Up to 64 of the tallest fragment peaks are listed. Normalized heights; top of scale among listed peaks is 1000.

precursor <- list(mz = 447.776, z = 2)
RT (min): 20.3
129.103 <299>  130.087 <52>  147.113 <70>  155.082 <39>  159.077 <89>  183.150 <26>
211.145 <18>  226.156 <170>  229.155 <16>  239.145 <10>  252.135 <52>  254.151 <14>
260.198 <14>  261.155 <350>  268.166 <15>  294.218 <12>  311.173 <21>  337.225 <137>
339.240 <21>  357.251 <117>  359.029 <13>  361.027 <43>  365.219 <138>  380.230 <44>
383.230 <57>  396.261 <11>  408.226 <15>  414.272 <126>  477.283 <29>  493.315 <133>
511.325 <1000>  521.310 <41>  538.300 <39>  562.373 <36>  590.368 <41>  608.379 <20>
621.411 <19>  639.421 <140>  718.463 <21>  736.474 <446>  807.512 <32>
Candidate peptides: {"SAPKPGPLK": "99%"}
PTMs: none
Calculated monoisotopic mass: 893.5335 Da
Share of listed intensity explained: 76%
Bonds covered: 8 of 8
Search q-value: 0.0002
Protein's organism: Homo sapiens
Measured neutral mass: 893.537 Da
Order taken from the database: none
Peak assignments: y(1)-H2O 129.10, y(1)-NH3 130.09, y(1) 147.11, int(PG) 155.08, b(2) 159.08, int(PL-CO) 183.15, int(PL) 211.15, int(PK) 226.16, int(PGP) 252.14, y(2) 260.20, int(GPL) 268.17, y(3)-H2O 339.24, y(3) 357.25, int(PGPL) 365.22, int(PKPG) 380.23, y(4)-H2O 396.26, y(4) 414.27, int(PKPGP) 477.28, y(5) 511.33, b(6) 538.30, int(PKPGPL) 590.37, y(6) 639.42, y(7) 736.47, y(8) 807.51

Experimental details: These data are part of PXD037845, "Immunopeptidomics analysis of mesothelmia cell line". This one is from Homo sapiens. The experiment did not involve protease digestion of the sample. The instrument used was Orbitrap Fusion.